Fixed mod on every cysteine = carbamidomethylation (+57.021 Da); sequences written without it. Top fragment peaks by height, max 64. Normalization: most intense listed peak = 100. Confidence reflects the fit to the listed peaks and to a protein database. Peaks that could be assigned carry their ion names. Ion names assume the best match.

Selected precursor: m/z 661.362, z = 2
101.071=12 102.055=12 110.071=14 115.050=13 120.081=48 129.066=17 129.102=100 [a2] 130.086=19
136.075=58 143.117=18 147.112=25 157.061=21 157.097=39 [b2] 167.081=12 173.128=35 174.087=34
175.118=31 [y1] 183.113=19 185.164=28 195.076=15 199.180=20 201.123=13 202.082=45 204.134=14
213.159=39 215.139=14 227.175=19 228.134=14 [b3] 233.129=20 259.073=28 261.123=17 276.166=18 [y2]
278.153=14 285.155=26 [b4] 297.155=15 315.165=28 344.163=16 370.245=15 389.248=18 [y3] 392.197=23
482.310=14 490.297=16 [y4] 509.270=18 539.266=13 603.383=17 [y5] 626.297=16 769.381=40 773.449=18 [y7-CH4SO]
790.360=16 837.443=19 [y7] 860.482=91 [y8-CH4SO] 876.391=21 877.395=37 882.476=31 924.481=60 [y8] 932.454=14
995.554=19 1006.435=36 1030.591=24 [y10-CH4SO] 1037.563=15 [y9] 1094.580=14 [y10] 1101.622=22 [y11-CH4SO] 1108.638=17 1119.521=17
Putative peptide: GVAGISSM[Oxidation]LTLTR [almost certain]
Modifications: oxidation on M8; Calculated mass: 1320.7071 Da; Intensity explained: 34%; Observed mass: 1320.709 Da; Residues the ladder does not order: G1-V2, S7-M8
Probably co-isolated: NSLESYSFNMK [z=2] - y1 147.112, b2 202.082, y2 278.153, b3 315.165, y3 392.197, y4 539.266, y5 626.297, y7 876.391

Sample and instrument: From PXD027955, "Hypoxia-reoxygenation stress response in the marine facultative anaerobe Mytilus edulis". Sample source (organism): Mytilus edulis. Conditions of this sample: material: digestive gland mitochondria; extract: phosphoprotein enrichment; treatment: normoxic control. Protease used: trypsin. Data acquired on Q Exactive.